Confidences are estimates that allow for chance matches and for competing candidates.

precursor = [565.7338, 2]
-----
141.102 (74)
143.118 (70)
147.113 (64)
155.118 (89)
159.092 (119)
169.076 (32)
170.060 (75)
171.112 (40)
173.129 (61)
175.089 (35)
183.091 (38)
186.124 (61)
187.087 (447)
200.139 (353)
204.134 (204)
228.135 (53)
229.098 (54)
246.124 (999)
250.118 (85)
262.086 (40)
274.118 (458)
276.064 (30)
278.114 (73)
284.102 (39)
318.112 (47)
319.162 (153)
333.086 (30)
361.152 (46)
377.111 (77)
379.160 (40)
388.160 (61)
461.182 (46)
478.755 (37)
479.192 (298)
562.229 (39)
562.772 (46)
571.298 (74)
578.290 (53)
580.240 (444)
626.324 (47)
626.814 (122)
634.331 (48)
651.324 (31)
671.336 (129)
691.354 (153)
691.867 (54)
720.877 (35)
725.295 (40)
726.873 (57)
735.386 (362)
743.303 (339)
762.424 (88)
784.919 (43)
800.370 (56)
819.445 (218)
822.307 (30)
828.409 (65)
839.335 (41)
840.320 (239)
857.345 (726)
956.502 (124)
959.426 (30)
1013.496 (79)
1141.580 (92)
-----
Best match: SWNYTC[Carbamidomethyl]DGK
Match confidence: 0.99
Modifications: carbamidomethylation on C6; Chemical formula: C48H67N13O17S; Calculated mass: 1129.4499 Da; Error: +2.8 ppm; Backbone bonds with an ion: 7 of 8; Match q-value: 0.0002; Measured neutral mass: 1129.453 Da; Order taken from the database: S1-W2
Annotated peaks: 147.113: y1 | 159.092: Imm-W | 186.124: y2-H2O | 204.134: y2 | 246.124: a2 | 250.118: internal NY-CO | 262.086: internal TC[Carbamidomethyl] | 274.118: b2 | 276.064: internal C[Carbamidomethyl]D | 278.114: internal NY | 319.162: y3 | 333.086: internal C[Carbamidomethyl]DG | 361.152: internal NYT-H2O | 377.111: internal TC[Carbamidomethyl]D | 379.160: internal NYT | 388.160: b3 | 461.182: y4-H2O | 479.192: y4 | 562.229: y5-H2O | 580.240: y5 | 725.295: y6-H2O | 743.303: y6 | 839.335: y7-H2O | 840.320: y7-NH3 | 857.345: y7

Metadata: The sample is from Arabidopsis thaliana. Conditions of this sample: strain: Columbia-0; material: germinating seeds; genotype: wild type; extract: total protein, chloroform/methanol precipitation, tryptic digest. Peptides were generated by digestion with trypsin. Run on Q Exactive HF, fragmented with HCD.